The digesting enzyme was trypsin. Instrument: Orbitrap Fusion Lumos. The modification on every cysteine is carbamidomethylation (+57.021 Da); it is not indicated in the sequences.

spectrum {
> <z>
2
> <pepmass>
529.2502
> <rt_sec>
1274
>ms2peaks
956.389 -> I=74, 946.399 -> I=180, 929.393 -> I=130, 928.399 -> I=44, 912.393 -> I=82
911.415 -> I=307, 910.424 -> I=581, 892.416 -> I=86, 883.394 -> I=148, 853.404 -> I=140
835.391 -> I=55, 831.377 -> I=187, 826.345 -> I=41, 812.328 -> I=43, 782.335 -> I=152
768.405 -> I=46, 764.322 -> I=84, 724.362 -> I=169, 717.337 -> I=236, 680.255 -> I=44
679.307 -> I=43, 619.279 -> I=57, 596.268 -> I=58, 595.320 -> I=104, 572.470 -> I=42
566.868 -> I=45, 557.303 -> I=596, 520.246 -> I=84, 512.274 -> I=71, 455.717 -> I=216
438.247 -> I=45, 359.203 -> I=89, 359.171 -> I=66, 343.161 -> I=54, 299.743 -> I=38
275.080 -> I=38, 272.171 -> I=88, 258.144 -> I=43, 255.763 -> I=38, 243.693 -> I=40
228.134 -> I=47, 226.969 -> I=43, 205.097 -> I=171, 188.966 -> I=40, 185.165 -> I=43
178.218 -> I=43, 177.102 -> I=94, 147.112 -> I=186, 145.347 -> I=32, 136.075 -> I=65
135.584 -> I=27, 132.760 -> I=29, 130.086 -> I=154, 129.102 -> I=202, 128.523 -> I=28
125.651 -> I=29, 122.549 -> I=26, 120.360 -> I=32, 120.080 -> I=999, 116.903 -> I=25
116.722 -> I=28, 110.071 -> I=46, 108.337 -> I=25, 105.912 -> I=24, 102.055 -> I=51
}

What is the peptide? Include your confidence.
{"FGEERYEK": 0.99}

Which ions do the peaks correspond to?
102.06 = immonium E, 120.08 = immonium F, 129.10 = y1-H2O, 130.09 = y1-NH3, 136.08 = immonium Y, 147.11 = y1, 177.10 = a2, 205.10 = b2, 258.14 = y2-H2O, 455.72 = y7 2+, 520.25 = p-H2O 2+, 595.32 = y4, 619.28 = b5, 724.36 = y5, 835.39 = y6-H2O, 853.40 = y6, 892.42 = y7-H2O, 910.42 = y7

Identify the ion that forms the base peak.
You are looking at immonium F at m/z 120.080, which corresponds to the immonium ion of phenylalanine.

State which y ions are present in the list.
y1, y4, y5, y6 and y7.

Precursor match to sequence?
We calculate m/z 529.2511, so the error is -1.7 ppm.

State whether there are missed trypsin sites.
1: after R5.